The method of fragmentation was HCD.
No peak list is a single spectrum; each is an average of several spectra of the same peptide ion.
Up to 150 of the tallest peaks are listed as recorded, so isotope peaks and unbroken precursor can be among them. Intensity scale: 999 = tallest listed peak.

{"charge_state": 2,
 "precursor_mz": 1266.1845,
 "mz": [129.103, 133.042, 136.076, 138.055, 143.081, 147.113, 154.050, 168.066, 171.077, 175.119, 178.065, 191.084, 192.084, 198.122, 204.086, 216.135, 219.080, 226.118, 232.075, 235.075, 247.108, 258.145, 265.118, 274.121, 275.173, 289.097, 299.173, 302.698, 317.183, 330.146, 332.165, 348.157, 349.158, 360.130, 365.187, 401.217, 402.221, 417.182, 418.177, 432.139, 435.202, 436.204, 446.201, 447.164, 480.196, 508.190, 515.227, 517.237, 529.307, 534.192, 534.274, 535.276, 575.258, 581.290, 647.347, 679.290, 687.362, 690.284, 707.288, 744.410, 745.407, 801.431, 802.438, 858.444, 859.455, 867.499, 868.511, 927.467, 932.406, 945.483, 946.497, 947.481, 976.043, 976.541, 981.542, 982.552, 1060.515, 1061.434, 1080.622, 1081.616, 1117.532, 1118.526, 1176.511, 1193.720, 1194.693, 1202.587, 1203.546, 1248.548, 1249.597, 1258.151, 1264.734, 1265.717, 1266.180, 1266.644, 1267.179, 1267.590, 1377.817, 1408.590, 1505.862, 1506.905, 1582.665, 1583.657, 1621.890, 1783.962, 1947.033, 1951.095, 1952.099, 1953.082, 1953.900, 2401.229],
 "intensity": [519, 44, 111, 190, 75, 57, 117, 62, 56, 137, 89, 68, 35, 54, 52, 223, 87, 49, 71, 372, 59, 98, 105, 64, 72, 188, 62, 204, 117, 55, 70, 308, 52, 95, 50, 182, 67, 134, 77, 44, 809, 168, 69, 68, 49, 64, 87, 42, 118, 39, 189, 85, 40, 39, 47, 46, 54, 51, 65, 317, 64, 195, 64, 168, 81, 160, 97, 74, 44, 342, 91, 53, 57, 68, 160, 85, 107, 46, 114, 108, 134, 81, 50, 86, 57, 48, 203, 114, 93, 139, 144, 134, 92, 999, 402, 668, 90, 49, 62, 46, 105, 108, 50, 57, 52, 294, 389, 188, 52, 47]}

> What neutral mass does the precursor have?
A neutral mass of 2530.354 Da follows from (m/z − 1.00728) × 2.

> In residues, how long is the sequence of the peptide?
It has 22 residues.

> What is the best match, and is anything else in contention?
YTTSKPAYNQIAIVNPQLKPER (confidence 99%)

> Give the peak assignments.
[(136.076, "Imm-Y"), (175.119, "y1"), (247.108, "b2-H2O"), (265.118, "b2"), (299.173, "internal TSK-H2O"), (317.183, "internal TSK"), (332.165, "internal PAY"), (348.157, "b3-H2O"), (349.158, "b3-H2O isotope"), (401.217, "y3"), (402.221, "y3 isotope"), (446.201, "internal PAYN"), (529.307, "y4"), (581.290, "b5"), (867.499, "y7"), (868.511, "y7 isotope"), (945.483, "b17²⁺"), (976.043, "y17²⁺"), (976.541, "y17²⁺ isotope"), (981.542, "y8"), (982.552, "y8 isotope"), (1080.622, "y9"), (1081.616, "y9 isotope"), (1193.720, "y10"), (1249.597, "b11-H2O"), (1266.180, "prec²⁺"), (1377.817, "y12"), (1505.862, "y13"), (1951.095, "y17"), (1952.099, "y17 isotope"), (1953.082, "y17 2nd isotope")]

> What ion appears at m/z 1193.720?
The ion observed at m/z 1193.720 is y10. It represents the last 10 residues (IVNPQLKPER), charge 1+.

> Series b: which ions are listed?
b2, b5 and b17.